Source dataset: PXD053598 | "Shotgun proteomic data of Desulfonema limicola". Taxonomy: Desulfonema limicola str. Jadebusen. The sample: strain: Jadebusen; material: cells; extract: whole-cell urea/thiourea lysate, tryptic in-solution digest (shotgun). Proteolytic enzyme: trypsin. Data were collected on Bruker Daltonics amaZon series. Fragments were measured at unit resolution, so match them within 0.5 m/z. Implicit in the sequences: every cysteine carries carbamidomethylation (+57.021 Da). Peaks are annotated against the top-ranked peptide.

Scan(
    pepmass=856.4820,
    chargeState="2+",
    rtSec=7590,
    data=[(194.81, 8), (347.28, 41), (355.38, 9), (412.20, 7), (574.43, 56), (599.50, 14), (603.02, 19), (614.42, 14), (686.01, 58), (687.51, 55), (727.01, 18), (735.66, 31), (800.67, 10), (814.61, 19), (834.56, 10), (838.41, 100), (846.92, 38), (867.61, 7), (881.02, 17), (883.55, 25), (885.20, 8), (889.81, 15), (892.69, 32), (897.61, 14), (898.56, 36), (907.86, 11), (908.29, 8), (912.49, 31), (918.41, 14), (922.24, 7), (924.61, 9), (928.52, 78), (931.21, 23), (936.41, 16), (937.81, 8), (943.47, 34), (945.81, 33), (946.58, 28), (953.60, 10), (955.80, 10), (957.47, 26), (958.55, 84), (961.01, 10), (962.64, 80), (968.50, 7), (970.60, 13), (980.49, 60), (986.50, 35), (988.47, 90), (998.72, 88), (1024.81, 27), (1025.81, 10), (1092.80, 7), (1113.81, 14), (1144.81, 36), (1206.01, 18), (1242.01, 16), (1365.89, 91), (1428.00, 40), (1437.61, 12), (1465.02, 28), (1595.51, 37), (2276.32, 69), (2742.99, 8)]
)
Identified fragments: 347.28 = y3 | 574.43 = y6 | 599.50 = b5 | 686.01 = y13^2 | 687.51 = y7 | 735.66 = y14^2 | 800.67 = y8 | 883.55 = y9-H2O | 912.49 = b8 | 998.72 = y10 | 1113.81 = y11 | 1365.89 = b13 | 1465.02 = b14
Assignment: LEVEQDPTLIGGIVTK, firm
Modifications: none
Molecular formula: C76H130N18O26
Bonds covered: 9 of 15
Organism: Desulfonema limicola
Observed mass: 1710.949 Da
Order not shown by the fragments: L1-E2, E4-Q5, P7-T8, G11-I13, T15-K16